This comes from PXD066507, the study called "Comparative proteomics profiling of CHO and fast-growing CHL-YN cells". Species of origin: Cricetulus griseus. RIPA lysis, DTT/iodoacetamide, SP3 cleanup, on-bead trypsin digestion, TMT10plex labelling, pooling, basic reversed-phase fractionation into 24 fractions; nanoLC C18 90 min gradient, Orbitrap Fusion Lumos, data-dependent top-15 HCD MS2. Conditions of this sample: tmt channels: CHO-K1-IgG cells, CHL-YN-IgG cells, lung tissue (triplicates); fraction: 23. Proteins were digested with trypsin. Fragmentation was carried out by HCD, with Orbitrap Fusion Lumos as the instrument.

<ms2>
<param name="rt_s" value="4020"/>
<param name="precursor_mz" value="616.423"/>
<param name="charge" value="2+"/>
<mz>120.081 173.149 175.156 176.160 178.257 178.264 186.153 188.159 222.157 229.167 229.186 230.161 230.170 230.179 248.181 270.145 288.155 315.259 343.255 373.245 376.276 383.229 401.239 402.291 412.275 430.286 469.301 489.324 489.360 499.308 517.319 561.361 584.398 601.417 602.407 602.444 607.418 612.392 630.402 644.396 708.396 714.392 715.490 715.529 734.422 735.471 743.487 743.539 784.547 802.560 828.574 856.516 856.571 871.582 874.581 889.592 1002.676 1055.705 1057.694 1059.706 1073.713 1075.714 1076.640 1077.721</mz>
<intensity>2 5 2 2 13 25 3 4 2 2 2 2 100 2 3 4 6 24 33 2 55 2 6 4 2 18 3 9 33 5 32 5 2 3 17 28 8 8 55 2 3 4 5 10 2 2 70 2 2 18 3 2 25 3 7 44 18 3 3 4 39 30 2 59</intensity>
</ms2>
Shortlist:
* [+229.1629]-LSSLLIK[+229.1629]	almost certain, 99%
Mods: a TMT 6/10/11-plex tag on the N-terminus and a TMT 6/10/11-plex tag on K7; Matched intensity: 70%; Bond coverage: 6 of 6; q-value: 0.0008; Neutral mass: 1230.831 Da
Peak identities: y(1)+ 376.28, y(2)+ 489.36, y(3)+ 602.44, y(4)+ 715.53, y(5)+ 802.56, y(6)+ 889.59, b(1)+ 343.26, b(2)+ 430.29, b(3)+ 517.32, b(4)+ 630.40, b(5)+ 743.49, b(6)+ 856.57, y(5)-H2O+ 784.55, y(6)-H2O+ 871.58, b(2)-H2O+ 412.28, b(3)-H2O+ 499.31, b(4)-H2O+ 612.39, a(1)+ 315.26, a(2)+ 402.29, a(3)+ 489.32, a(4)+ 602.41, a(5)+ 715.49, a(6)+ 828.57, prec-H2O++ 607.42, int(SSL-H2O) 270.15, int(SSL) 288.16, int(SSLL) 401.24, intact tag 230.17